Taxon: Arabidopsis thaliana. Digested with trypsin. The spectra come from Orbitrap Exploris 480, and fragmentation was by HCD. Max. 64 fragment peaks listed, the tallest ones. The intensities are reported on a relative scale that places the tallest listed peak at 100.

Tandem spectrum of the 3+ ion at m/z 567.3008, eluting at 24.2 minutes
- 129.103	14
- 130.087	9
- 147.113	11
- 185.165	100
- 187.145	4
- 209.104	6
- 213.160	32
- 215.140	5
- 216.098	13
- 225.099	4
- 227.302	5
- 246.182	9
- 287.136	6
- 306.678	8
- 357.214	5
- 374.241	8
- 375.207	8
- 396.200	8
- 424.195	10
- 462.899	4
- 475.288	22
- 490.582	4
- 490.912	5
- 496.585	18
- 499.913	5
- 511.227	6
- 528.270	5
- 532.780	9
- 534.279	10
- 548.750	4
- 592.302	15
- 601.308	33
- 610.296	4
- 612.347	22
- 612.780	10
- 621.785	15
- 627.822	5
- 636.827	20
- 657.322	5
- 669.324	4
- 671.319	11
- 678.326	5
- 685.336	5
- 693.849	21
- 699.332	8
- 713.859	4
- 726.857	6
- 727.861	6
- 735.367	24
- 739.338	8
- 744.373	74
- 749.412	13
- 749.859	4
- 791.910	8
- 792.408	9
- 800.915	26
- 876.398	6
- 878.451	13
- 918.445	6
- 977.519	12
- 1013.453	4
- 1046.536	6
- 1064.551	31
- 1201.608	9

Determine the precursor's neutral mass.
1698.881 Da, calculated as (m/z − 1.00728) × 3.

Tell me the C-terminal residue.
K (lysine).

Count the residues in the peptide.
Residue count: 15.

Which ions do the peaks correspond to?
147.113: y1
246.182: y2
374.241: y3
475.288: y4
612.347: y5
306.678: y5(2+)
749.412: y6
375.207: y6(2+)
878.451: y7
977.519: y8
1064.551: y9
532.780: y9(2+)
1201.608: y10
601.308: y10(2+)
636.827: y11(2+)
693.849: y12(2+)
462.899: y12(3+)
744.373: y13(2+)
496.585: y13(3+)
800.915: y14(2+)
534.279: y14(3+)
213.160: b2
727.861: b13(2+)
129.103: y1-H2O
130.087: y1-NH3
357.214: y3-NH3
1046.536: y9-H2O
592.302: y10-H2O(2+)
627.822: y11-H2O(2+)
685.336: y12-NH3(2+)
735.367: y13-H2O(2+)
791.910: y14-H2O(2+)
792.408: y14-NH3(2+)
185.165: a2
187.145: int LT-CO
209.104: int AH
215.140: int LT
216.098: int TN
225.099: int HS
287.136: int TNA
424.195: int TNAH

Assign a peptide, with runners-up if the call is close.
VLTNAHSVEHHTQVK
Reliability: 0.99